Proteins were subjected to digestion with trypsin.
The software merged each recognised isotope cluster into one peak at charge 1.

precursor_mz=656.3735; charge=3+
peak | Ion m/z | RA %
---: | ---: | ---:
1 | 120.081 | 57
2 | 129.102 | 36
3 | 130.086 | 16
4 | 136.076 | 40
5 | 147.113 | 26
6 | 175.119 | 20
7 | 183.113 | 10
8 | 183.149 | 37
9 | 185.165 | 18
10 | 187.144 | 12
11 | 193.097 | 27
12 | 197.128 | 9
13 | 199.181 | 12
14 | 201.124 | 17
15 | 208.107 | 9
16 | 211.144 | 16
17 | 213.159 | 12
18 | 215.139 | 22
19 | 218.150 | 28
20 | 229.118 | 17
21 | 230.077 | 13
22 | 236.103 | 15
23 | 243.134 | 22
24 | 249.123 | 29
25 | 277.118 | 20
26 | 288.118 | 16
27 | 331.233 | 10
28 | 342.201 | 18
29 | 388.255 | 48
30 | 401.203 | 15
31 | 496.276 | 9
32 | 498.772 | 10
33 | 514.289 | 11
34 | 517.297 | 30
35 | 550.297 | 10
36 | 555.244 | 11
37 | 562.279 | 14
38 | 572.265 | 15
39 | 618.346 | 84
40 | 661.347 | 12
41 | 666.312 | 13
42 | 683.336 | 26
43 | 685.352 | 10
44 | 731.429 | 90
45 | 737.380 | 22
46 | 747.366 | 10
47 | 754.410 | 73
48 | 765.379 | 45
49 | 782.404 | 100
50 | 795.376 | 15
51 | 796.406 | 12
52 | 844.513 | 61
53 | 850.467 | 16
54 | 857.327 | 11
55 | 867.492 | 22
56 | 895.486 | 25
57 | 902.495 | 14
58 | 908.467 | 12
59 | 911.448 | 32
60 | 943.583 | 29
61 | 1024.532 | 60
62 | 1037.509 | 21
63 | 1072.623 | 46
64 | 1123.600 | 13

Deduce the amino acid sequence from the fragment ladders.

The uncharged mass of the precursor at m/z 656.3735 (3+) is 1966.099 Da.

y ladder, starting at 19.018 for water plus a proton, read from the C-terminus:
y1 147.113: +128.095 = K
y2 218.150: +71.037 = A
y3 331.233: +113.083 = L/I
y4 388.255: +57.022 = G
y5 517.297: +129.042 = E
y6 618.346: +101.049 = T
y7 731.429: +113.083 = L/I
y8 844.513: +113.084 = L/I
y9 943.583: +99.070 = V
y10 1072.623: +129.040 = E
Step from the last y ion to MH+: 894.48 = an unassigned stretch

Reading the b ions from the N-terminus, with a proton (1.007) as the start:
b2 211.144: +210.137 = a mass that would fit L/I + P
b? 683.336: +472.192 = an unassigned stretch
b? 782.404: +99.068 = V
b? 895.486: +113.082 = L/I
b? 1024.532: +129.046 = E
b? 1123.600: +99.068 = V

What the steps support is [210.137 Da][472.192 Da]VLEVLLTEGLAK; they leave the rest open. L is written for L/I.

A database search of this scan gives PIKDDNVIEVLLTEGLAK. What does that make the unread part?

210.137 Da is PI, whose residues add up to 210.137.
472.192 Da is KDDN, whose residues add up to 472.192.
The whole peptide comes to 1966.099 Da, against 1966.099 measured.

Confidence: near certain
Interpreted peaks:
mz,ion
147.11,y(1)
218.15,y(2)
331.23,y(3)
388.26,y(4)
517.30,y(5)
618.35,y(6)
731.43,y(7)
844.51,y(8)
943.58,y(9)
1072.62,y(10)
211.14,b(2)
683.34,b(6)
782.40,b(7)
895.49,b(8)
1024.53,b(9)
1123.60,b(10)
129.10,y(1)-H2O
130.09,y(1)-NH3
201.12,y(2)-NH3
666.31,b(6)-NH3
765.38,b(7)-NH3
902.50,b(17)-NH3^2
183.15,a(2)
754.41,a(7)
867.49,a(8)
185.17,int(VI-CO)
187.14,int(LT-CO)
197.13,int(LT-H2O)
213.16,int(VI)
215.14,int(LT)
229.12,int(EV)
230.08,int(DN)
243.13,int(IE)
288.12,int(TEG)
342.20,int(VIE)
401.20,int(LTEG)